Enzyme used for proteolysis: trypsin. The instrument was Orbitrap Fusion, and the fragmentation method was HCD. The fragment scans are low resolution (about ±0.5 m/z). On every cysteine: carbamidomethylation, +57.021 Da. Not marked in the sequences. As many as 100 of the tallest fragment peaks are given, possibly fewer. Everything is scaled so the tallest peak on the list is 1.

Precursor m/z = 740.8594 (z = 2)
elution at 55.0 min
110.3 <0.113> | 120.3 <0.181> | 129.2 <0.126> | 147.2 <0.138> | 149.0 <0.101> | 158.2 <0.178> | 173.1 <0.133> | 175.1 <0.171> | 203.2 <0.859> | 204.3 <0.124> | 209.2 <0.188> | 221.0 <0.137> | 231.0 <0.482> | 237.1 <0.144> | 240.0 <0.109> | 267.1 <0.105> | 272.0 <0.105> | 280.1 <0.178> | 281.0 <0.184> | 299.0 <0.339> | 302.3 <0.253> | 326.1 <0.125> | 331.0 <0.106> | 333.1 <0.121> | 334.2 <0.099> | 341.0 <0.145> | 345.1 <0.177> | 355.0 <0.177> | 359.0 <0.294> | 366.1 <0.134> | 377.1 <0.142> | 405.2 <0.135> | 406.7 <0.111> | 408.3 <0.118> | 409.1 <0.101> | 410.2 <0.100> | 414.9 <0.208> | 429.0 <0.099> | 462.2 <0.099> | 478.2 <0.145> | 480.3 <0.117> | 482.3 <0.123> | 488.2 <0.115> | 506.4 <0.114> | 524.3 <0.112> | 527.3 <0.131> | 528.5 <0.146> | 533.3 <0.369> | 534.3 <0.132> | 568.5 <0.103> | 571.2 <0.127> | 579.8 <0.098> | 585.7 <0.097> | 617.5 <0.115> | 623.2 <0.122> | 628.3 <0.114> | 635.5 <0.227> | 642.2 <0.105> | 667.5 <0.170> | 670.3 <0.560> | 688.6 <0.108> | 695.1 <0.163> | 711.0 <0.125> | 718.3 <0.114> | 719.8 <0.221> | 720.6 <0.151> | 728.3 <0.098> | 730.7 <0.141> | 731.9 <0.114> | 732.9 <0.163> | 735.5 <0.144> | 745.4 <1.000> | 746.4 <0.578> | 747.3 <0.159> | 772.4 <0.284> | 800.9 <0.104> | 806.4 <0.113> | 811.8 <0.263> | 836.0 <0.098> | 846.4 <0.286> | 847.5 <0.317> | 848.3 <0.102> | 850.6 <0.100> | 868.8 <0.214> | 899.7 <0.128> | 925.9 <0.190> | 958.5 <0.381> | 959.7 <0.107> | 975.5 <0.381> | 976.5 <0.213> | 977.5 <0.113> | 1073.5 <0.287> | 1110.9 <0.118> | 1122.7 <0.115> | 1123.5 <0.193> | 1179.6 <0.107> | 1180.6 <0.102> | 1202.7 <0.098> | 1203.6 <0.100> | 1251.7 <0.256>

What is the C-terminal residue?
That is arginine (R).

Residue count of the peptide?
It contains 14 residues.

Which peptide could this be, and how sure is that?
MVAGFETPDSGTIR (prob. 99%)

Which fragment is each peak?
y1+: 175.1
y5+: 533.3
y7+: 745.4
y8+: 846.4
y9+: 975.5
y10+: 1122.7
y11+: 1179.6
b2+: 231.0
b3+: 302.3
b4+: 359.0
b5+: 506.4
b7-H2O+: 718.3
a2+: 203.2
a5+: 478.2
b5-H2O+ or y9++: 488.2
immonium F: 120.3
y5+ M+1: 534.3
y7+ M+1: 746.4
y9+ M+1: 976.5

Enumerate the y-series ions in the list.
y1, y5, y7, y8, y9, y10 and y11.